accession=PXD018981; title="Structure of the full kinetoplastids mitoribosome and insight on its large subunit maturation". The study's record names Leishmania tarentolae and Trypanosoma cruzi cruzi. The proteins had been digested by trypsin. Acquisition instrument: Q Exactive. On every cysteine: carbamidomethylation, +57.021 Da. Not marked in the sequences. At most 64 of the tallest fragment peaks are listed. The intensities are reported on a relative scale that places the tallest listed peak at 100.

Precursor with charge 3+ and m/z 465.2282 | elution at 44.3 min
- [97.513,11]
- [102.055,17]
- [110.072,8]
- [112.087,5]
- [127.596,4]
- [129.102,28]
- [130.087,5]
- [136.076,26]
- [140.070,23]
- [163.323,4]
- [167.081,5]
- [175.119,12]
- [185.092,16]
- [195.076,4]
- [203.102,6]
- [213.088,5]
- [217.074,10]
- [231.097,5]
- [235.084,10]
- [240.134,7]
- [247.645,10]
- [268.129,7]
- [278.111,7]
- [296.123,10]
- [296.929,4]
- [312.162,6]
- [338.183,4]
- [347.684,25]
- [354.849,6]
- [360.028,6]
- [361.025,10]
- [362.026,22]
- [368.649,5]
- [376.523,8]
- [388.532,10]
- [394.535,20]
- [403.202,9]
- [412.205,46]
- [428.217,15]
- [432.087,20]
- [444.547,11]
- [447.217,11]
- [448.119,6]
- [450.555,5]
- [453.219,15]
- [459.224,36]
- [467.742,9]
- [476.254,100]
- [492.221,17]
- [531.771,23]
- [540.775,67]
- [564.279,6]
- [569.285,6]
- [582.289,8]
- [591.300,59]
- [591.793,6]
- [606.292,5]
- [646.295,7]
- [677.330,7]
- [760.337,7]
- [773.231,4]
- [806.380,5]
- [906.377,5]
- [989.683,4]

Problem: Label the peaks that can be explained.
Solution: 102.055 -> imm. E, 112.087 -> imm. R-NH3, 136.076 -> imm. Y, 175.119 -> y1, 185.092 -> a2, 195.076 -> b2-H2O, 203.102 -> int TT, 213.088 -> b2, 231.097 -> int TE, 247.645 -> y3²⁺, 296.123 -> b3-H2O, 312.162 -> y4²⁺, 338.183 -> y2, 347.684 -> y5²⁺, 394.535 -> y9³⁺, 403.202 -> y6-H2O²⁺, 412.205 -> y6²⁺, 428.217 -> y10³⁺, 459.224 -> precursor-H2O³⁺, 467.742 -> y7-NH3²⁺, 476.254 -> y7²⁺, 531.771 -> y8-H2O²⁺, 540.775 -> y8²⁺, 582.289 -> y9-H2O²⁺, 591.300 -> y9²⁺, 606.292 -> y4-NH3, 677.330 -> y5-NH3, 806.380 -> y6-NH3

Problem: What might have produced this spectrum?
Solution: (-17.03)-QTTEKEAERYR - very high